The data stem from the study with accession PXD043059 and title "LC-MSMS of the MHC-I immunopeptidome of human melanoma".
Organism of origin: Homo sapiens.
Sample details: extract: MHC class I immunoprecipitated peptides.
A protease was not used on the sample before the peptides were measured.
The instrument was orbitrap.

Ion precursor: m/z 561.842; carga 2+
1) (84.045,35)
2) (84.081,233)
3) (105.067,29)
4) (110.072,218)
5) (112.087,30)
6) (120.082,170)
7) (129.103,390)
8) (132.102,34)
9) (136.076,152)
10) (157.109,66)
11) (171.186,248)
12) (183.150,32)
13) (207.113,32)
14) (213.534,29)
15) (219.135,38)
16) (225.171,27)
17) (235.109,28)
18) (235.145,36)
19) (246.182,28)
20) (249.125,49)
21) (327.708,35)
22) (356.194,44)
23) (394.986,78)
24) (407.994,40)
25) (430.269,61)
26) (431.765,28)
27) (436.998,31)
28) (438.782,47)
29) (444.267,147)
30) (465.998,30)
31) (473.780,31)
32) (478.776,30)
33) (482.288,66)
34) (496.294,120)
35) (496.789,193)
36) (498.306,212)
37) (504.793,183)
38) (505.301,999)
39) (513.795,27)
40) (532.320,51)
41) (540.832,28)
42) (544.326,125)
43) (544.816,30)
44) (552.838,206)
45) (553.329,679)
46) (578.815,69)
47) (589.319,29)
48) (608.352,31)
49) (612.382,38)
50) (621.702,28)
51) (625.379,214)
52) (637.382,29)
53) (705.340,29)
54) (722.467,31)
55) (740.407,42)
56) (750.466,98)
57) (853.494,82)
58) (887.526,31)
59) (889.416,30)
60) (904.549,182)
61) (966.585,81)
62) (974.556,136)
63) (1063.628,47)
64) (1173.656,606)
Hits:
1) RLLDRIHSI | 99%
Chemical formula: C49H87N17O13; Backbone bonds with an ion: 8 of 8; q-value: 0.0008; From protein: Serine/threonine-protein kinase ULK1 (ULK1, O75385); Taxon: Homo sapiens; Measured neutral mass: 1121.669 Da; Order taken from the database: none
Interpreted peaks: 110.072 is immonium H | 112.087 is immonium R-NH3 | 132.102 is y(1) | 219.135 is y(2) | 235.145 is y(4)^2 | 327.708 is b(5)^2 | 356.194 is y(3) | 444.267 is b(7)-NH3^2 | 496.294 is b(8)^2 | 498.306 is b(4) | 552.838 is parent-H2O^2 | 553.329 is parent-NH3^2 | 608.352 is y(5)-NH3 | 625.379 is y(5) | 637.382 is b(5)-NH3 | 740.407 is y(6) | 750.466 is b(6)-NH3 | 853.494 is y(7) | 887.526 is b(7)-NH3 | 904.549 is b(7) | 966.585 is y(8) | 974.556 is b(8)-NH3